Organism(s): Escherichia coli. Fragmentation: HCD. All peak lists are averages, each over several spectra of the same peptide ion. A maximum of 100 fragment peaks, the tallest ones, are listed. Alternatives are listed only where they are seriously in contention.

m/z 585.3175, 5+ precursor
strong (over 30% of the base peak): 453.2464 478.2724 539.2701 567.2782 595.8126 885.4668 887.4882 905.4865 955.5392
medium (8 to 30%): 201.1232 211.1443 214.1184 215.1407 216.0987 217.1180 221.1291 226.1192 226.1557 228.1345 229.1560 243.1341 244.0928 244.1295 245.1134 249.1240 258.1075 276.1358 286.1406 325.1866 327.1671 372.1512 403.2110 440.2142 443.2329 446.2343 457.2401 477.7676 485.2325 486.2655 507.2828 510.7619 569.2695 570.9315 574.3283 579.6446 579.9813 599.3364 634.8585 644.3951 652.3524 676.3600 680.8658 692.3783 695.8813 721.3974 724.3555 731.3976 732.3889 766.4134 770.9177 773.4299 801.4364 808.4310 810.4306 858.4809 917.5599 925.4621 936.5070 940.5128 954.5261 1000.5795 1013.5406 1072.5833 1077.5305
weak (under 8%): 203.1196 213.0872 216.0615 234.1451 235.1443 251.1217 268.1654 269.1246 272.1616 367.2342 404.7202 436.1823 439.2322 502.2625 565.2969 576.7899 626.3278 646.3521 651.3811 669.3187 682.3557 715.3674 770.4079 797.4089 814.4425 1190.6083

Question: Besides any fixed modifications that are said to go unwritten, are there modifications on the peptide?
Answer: None to report.

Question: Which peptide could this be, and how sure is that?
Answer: FQQAGHKPVALVGGATGLIGDPSFKAAER (prob. 99%)

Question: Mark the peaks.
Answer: y8++ at 453.2464, y11++ at 595.8126, y10++ at 539.2701, y8 at 905.4865, y8-H2O at 887.4882, b2 at 276.1358, b15++ at 731.3976, y13++ at 680.8658, y4 at 446.2343, y7 at 808.4310, b17-H2O++ at 801.4364, y5 at 574.3283, y10 at 1077.5305, b14++ at 695.8813, y12++ at 652.3524, b17++ at 810.4306, y6 at 721.3974, internal-VGG at 214.1184, internal-IGD at 286.1406, y9++ at 510.7619, b6 at 669.3187, internal-PVA at 268.1654, y7++ at 404.7202, internal-TGL at 272.1616, b7 at 797.4089, y11 at 1190.6083

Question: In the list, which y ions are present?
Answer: y4, y5, y6, y7, y8, y9, y10, y11, y12 and y13.

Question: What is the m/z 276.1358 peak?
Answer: At m/z 276.1358 the ion is b2, which denotes the first 2 residues (FQ), charge 1+.

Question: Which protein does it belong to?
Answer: Tyrosine--tRNA ligase (tyrS, P0AGJ9), residues 61 to 89.

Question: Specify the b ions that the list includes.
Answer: b2, b6, b7, b14, b15 and b17.